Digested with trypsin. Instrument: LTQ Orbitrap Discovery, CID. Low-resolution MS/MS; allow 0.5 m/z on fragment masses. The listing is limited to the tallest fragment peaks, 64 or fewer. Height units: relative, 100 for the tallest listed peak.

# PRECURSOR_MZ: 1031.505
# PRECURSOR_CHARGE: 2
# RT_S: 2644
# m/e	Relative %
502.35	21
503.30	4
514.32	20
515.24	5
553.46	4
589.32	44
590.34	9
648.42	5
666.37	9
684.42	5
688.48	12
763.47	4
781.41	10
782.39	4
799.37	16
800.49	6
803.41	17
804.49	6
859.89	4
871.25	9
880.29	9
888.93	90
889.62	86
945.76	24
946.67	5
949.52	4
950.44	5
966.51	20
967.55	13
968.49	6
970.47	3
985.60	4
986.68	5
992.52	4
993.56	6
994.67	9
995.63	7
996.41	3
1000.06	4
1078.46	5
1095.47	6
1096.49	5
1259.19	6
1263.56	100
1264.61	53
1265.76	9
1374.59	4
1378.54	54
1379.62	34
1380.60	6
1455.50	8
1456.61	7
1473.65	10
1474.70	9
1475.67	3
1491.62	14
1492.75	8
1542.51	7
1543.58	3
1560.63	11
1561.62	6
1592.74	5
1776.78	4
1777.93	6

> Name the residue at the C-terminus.
The residue is arginine (R).

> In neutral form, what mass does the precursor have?
In daltons, 2060.995, from (m/z − 1.00728) × 2.

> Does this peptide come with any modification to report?
No, none to report.

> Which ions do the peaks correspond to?
1263.56,y11
888.93,y16^2
1378.54,y12
1264.61,y11 iso1
589.32,y5
1379.62,y12 iso1
945.76,y17^2
502.35,y4
966.51,y8
803.41,y7
799.37,b8
1491.62,y13
688.48,y6
1560.63,b15
1473.65,b14
781.41,b8-H2O
666.37,b7-H2O
590.34,y5 iso1
1474.70,b14 iso1
1455.50,b14-H2O
1492.75,y13 iso1
1456.61,b14-H2O iso1
800.49,b8 iso1
804.49,y7 iso1
1095.47,y9
1561.62,b15 iso1
1592.74,y14
684.42,b7
782.39,b8-H2O iso1
1776.78,y16
553.46,b6-H2O
503.30,y4 iso1
1374.59,b13

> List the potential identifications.
ATLPSTLDPAEYDVSPETR
Probability correct: 0.99

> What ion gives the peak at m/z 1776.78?
Assignment for m/z 1776.78: y16, i.e. the last 16 residues (PSTLDPAEYDVSPETR), charge 1+.

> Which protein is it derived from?
NADH dehydrogenase [ubiquinone] 1 beta subcomplex subunit 4 (Ndufb4, Q9CQC7), residues 12 to 30.

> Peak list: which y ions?
y4, y5, y6, y7, y8, y9, y11, y12, y13, y14, y16 and y17.

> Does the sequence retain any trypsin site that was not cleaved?
Missed sites: 0.